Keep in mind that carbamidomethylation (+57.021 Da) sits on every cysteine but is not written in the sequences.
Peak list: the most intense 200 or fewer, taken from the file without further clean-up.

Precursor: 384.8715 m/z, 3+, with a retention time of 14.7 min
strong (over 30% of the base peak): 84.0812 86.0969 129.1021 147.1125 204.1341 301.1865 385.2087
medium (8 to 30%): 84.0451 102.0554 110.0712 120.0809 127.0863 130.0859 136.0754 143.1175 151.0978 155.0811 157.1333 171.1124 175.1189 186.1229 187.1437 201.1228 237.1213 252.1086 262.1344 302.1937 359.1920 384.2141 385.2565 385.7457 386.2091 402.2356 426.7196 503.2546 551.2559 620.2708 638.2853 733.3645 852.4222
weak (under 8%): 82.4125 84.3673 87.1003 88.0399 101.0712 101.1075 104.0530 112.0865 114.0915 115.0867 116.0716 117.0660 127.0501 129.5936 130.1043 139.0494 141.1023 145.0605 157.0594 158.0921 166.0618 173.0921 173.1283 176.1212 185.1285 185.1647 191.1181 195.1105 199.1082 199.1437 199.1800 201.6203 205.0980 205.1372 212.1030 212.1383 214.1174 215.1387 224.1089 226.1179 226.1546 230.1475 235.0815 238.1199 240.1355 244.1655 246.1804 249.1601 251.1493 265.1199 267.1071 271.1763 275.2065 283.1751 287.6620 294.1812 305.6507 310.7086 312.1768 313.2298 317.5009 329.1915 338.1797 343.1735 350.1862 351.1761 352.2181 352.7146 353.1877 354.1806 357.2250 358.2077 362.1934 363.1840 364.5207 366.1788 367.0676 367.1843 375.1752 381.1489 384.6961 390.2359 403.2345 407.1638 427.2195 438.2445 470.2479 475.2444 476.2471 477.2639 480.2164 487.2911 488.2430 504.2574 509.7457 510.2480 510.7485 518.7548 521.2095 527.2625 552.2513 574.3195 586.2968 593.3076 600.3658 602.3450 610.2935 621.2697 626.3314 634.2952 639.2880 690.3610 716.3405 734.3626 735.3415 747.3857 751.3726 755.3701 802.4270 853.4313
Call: VNHEASLTPGK - 0.99
PTMs: none
Molecular formula: C49H81N15O17
Calculated monoisotopic mass: 1151.5935 Da
Error: -0.7 ppm
Bond coverage: 10 of 10
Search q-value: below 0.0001
Measured neutral mass: 1151.593 Da
Fragment ions: 84.0451 [immonium E-18], 84.0812 [immonium K-17], 86.0969 [immonium L/I], 87.1003 [immonium L/I isotope], 101.1075 [immonium K], 102.0554 [immonium E], 110.0712 [immonium H], 127.0863 [int(PG-28)], 129.1021 [y1-18], 130.0859 [y1-17], 130.1043 [y1-18 isotope], 147.1125 [y1], 151.0978 [y3^2+], 155.0811 [int(PG)], 171.1124 [int(TP-28)], 173.1283 [int(SL-28)], 186.1229 [a2], 187.1437 [int(LT-28)], 199.1082 [int(TP)], 201.1228 [int(SL)], 201.6203 [y4^2+], 204.1341 [y2], 205.1372 [y2 isotope], 214.1174 [b2], 215.1387 [int(LT)], 249.1601 [y5-18^2+], 252.1086 [int(NH)], 267.1071 [int(HE)], 283.1751 [y3-18], 301.1865 [y3], 351.1761 [b3], 367.1843 [b7-18^2+], 381.1489 [int(NHE)], 402.2356 [y4], 426.7196 [b8^2+], 427.2195 [b8^2+ isotope], 470.2479 [y9^2+], 475.2444 [b9^2+], 480.2164 [b4], 518.7548 [y10-17^2+], 527.2625 [y10^2+], 551.2559 [b5], 602.3450 [y6], 610.2935 [a6], 620.2708 [b6-18], 621.2697 [b6-18 isotope], 638.2853 [b6], 639.2880 [b6 isotope], 733.3645 [b7-18], 734.3626 [b7-18 isotope], 751.3726 [b7], 802.4270 [y8], 852.4222 [b8], 853.4313 [b8 isotope]

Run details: The sample is from Nasonia vitripennis. Cleavage enzyme: trypsin. Analysis was carried out on Q Exactive HF.